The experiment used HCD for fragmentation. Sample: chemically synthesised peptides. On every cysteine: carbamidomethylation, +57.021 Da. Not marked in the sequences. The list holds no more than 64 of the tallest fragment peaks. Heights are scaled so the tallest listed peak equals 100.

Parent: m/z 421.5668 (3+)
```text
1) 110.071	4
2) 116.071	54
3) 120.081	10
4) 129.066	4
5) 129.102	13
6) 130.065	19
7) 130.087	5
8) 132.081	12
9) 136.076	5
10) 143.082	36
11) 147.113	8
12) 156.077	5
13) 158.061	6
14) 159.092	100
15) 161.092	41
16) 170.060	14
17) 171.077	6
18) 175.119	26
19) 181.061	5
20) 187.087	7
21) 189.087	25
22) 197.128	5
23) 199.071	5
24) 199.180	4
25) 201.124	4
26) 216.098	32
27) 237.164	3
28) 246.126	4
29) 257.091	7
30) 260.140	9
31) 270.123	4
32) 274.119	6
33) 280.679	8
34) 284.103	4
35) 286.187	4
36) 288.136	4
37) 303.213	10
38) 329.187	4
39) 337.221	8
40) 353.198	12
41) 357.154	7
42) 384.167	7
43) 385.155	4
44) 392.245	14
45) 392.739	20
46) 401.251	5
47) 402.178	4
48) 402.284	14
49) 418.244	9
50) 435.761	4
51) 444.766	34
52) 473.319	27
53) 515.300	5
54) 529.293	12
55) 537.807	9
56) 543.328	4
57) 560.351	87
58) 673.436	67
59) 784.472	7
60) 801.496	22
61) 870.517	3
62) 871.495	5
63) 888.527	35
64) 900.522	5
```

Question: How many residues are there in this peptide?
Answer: The peptide is 11 residues long.

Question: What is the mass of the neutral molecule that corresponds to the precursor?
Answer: Evaluating 3 × (m/z − 1.00728) gives 1261.679 Da.

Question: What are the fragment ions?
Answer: W immonium (159.09), a2 (161.09), b2-H2O (171.08), y1 (175.12), b2 (189.09), internal LS (201.12), internal SQ (216.10), y4^2+ (237.16), internal WS-CO (246.13), internal TW-CO (260.14), internal TW-H2O (270.12), internal WS (274.12), y5^2+ (280.68), y2-NH3 (286.19), internal TW (288.14), y2 (303.21), y6^2+ (337.22), b3-H2O (357.15), internal WSQ-H2O (384.17), y7-H2O^2+ (392.25), y7-NH3^2+ (392.74), y7^2+ (401.25), internal WSQ (402.18), y3 (402.28), y8-H2O^2+ (435.76), y8^2+ (444.77), y4 (473.32), y9-NH3^2+ (529.29), y9^2+ (537.81), y5-NH3 (543.33), y5 (560.35), y6 (673.44), y7-NH3 (784.47), y7 (801.50), y8-H2O (870.52), y8-NH3 (871.50), y8 (888.53)

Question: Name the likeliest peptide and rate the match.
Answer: STWSQLSAVKR 99%

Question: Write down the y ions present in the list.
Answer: y1, y2, y3, y4, y5, y6, y7, y8 and y9.